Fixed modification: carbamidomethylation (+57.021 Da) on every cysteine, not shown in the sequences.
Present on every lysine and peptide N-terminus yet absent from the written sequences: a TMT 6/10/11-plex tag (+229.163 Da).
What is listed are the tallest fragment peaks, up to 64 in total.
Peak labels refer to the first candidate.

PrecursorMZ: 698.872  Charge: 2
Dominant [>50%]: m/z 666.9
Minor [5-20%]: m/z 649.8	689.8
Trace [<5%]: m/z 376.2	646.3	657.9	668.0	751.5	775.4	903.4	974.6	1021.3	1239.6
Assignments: 751.5 -> y4 | 646.3 -> b4 | 775.4 -> b5 | 689.8 -> prec-H2O^2
Proposed peptide: ESAEEM[Oxidation]VK
Conf.: fair, 80%
Lower-ranked matches: DGEDEFVK [speculative, 10%]
More than one sequence is compatible with the scan.

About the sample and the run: Taxonomy: Homo sapiens. Experimental condition: fraction: 5. Peptides were produced with trypsin as the protease. The fragmentation method was CID, and the measurements were made on Orbitrap Fusion Lumos. Expect fragment mass errors of up to 0.5 m/z.